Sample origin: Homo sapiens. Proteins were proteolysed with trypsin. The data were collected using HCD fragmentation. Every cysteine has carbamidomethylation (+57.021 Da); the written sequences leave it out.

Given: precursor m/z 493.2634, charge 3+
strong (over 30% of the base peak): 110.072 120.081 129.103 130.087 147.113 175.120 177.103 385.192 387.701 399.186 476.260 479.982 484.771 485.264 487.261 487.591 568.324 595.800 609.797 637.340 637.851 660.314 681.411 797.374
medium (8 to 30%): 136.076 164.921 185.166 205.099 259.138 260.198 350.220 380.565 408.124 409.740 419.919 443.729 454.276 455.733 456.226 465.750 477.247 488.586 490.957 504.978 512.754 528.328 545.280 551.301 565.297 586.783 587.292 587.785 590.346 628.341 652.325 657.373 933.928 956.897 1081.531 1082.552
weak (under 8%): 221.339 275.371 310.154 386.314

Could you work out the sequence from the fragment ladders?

Precursor neutral mass is 1476.768 Da (m/z 493.2634, charge state 3+).

Here is the y series, read from the C-terminus and starting from water plus a proton (19.018):
y1 147.113: +128.095 = K
y2 260.198: +113.085 = L/I
y4 454.276: +194.078 = a gap consistent with G + H
y5 568.324: +114.048 = N
y6 681.411: +113.087 = L/I
Interval from the last y ion to the full peptide (MH+): 796.36 = a gap that this step does not resolve

b series | from N-terminus | start H+ (1.007):
b2 205.099: +204.092 = a gap consistent with F + G
b? 545.280: +340.181 = a gap that this step does not resolve
b? 660.314: +115.034 = D
b? 797.374: +137.060 = H
b? 1081.531: +284.157 = a gap consistent with Q + R
From the last b ion to the whole peptide (MH+, less water): 378.23 = a gap that this step does not resolve

Between the cleavages of b 1081.531 and y 454.276, by the precursor mass: 57.02 = G
Between the cleavages of b 1081.531 and y 260.198, by the precursor mass: 137.05 = H

These steps get as far as {204.092}{340.181}DHLNGHLK, leaving the gaps open. Leu and Ile weigh the same, so both are written L.

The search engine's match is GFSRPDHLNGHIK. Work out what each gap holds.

204.092: GF, 204.090 by calculation
340.181: SRP, 340.186 by calculation
Whole peptide: calculated 1476.759 Da, measured 1476.768.

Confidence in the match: 0.99
Labelled peaks:
y1: 147.11
y2: 260.20
y4: 454.28
y5: 568.32
y6: 681.41
y7++: 409.74
y11++: 637.34
b2: 205.10
b5: 545.28
b6: 660.31
b7: 797.37
b7++: 399.19
b8++: 455.73
b9++: 512.75
b10: 1081.53
b11++: 609.80
y1-H2O: 129.10
y1-NH3: 130.09
y5-NH3: 551.30
y11-H2O++: 628.34
a2: 177.10
parent-H2O+++: 487.26
parent-NH3+++: 487.59
internal SRPD: 456.23
imm H: 110.07
imm F: 120.08